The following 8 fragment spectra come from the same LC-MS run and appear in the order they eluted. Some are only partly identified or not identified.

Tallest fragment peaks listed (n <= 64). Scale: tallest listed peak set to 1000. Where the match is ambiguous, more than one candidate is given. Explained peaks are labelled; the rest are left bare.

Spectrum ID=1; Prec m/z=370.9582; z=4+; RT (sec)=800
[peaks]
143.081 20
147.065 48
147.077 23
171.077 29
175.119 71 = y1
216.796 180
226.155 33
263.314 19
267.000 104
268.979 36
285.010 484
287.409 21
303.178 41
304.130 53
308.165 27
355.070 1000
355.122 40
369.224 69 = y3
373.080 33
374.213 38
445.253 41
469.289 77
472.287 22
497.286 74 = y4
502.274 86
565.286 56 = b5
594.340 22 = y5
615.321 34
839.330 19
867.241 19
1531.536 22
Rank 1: HREAAPKPPQPPR (90%)
Calculated monoisotopic mass: 1479.8059 Da | Protein's organism: Bos taurus | Stretches of unproven order: H1-A5, P6-P8

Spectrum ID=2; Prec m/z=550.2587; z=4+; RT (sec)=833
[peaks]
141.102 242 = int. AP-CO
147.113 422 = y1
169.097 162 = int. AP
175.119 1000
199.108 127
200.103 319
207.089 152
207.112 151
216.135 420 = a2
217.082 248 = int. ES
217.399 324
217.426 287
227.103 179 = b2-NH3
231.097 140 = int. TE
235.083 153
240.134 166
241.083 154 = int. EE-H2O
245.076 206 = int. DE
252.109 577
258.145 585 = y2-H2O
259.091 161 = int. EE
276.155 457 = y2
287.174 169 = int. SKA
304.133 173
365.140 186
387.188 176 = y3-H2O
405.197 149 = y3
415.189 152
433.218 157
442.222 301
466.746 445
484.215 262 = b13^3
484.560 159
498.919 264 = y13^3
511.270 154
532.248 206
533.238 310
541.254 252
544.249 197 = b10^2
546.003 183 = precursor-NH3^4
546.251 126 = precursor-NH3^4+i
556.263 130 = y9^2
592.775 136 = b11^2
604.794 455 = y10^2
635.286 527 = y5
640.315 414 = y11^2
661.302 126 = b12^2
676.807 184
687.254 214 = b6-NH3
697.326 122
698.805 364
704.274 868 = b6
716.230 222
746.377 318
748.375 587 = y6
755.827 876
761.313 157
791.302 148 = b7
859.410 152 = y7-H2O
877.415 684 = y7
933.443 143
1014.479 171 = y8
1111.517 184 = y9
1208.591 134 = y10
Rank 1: KDEESDSKAPPHELTEEEK (99%)
Calculated monoisotopic mass: 2197.0023 Da | Protein's organism: Bos taurus | Stretches of unproven order: K1-D6, T15-E16

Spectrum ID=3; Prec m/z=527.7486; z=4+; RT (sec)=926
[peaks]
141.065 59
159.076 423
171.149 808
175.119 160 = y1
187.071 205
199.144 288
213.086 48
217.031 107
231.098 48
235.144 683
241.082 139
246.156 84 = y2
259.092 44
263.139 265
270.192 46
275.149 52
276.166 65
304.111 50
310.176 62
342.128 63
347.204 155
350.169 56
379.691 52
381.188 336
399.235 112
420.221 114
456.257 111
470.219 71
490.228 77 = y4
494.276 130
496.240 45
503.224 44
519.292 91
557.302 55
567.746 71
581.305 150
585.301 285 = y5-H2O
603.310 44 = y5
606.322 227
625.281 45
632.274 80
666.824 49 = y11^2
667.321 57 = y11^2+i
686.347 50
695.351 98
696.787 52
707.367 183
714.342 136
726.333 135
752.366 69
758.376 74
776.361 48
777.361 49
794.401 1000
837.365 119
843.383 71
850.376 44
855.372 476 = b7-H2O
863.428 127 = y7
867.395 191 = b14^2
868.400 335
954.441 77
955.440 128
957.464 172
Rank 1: KREDC(cam)SPEDKPYIDEAR (90%)
Calculated monoisotopic mass: 2106.9640 Da | Protein's organism: Bos taurus | Stretches of unproven order: K1-S6, P7-K10, P11-Y12
Likely co-fragmented peptide: DANGNSFATR/2 at m/z 526.74, with b2 187.071, y2 276.166, y3 347.204, y4 494.276, y5 581.305, y6 695.351, y7 752.366

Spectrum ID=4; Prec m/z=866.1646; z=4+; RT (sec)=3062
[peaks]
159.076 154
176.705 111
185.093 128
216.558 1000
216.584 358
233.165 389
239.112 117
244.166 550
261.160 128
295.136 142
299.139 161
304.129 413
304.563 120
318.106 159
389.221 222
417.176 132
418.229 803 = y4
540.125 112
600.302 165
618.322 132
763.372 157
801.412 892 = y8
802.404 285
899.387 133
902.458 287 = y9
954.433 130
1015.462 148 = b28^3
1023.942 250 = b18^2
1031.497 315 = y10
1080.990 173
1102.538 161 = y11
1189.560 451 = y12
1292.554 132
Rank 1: EQFMENHHPVHSATSISNIISAETPNTAPSSK (60%)

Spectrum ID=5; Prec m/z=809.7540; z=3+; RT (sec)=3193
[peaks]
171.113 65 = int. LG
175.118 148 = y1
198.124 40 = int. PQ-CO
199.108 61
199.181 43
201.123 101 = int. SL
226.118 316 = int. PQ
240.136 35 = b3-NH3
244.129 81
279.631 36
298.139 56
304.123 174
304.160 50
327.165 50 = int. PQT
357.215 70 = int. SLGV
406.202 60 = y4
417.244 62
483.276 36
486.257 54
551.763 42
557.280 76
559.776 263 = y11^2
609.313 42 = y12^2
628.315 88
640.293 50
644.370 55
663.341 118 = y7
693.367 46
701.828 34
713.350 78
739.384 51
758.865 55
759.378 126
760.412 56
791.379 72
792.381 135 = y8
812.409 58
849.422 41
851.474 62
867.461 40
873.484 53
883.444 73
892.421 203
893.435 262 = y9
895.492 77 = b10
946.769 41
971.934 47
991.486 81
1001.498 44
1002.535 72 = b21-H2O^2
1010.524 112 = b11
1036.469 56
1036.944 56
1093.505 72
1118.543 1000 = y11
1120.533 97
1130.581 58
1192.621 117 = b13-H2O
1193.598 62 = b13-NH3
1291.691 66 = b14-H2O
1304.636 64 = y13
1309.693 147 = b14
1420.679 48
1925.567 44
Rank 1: GAKPQGSLGVDISVPQTEGSISGSR (90%)
Calculated monoisotopic mass: 2426.2401 Da | Protein's organism: Bos taurus | Stretches of unproven order: G1-V10, P15-Q16, G19-I21, S22-S24

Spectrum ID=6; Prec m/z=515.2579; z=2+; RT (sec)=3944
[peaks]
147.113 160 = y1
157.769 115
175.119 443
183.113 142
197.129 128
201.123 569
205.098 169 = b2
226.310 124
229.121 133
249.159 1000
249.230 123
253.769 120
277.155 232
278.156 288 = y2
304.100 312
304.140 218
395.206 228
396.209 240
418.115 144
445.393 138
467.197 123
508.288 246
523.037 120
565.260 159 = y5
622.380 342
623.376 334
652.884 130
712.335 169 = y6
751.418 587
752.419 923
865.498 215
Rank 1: FGLFSAEMK (90%)
Calculated monoisotopic mass: 1028.5001 Da | Stretches of unproven order: F1-G2, S5-E7

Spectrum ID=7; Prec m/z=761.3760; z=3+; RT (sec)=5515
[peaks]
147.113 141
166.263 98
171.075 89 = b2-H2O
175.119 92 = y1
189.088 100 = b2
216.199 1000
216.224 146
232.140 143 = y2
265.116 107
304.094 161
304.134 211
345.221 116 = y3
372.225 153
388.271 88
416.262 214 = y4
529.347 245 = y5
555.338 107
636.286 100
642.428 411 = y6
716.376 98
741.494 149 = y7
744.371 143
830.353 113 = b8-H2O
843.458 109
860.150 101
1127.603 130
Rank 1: STDSDQTIEGEYNTVLLAIGR (90%)
Calculated monoisotopic mass: 2281.1074 Da | Protein's organism: Bos taurus | Stretches of unproven order: S1-T2, D3-T14

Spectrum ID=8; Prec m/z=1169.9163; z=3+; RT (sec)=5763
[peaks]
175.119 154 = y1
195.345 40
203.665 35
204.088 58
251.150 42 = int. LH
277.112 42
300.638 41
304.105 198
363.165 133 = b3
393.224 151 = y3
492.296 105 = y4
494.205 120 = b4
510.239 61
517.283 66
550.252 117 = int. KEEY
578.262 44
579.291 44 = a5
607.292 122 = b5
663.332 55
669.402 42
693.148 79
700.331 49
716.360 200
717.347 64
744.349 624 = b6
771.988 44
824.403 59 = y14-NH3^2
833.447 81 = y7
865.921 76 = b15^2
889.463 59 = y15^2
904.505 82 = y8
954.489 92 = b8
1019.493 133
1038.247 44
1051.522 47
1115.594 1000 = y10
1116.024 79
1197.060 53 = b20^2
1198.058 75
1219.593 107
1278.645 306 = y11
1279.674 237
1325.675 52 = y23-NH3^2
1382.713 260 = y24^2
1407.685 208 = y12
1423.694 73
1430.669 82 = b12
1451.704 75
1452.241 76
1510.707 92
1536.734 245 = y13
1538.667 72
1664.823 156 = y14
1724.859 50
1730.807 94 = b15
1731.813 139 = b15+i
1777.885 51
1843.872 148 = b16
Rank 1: FSQMLHPIFEEASNVIKEEYPNANQVVFAR (99%)
Calculated monoisotopic mass: 3506.7293 Da | Protein's organism: Bos taurus | Stretches of unproven order: F1-Q3, P7-I8, F9-A12, S13-V15, P21-N22, N24-V26, F28-A29

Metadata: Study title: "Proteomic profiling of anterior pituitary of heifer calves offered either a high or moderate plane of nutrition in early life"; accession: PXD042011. The sample was prepared from Bos taurus. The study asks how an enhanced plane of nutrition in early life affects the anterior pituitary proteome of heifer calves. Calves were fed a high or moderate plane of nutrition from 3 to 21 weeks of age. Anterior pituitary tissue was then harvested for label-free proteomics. Enzyme: trypsin. Instrument = Q Exactive HF; fragmentation = HCD.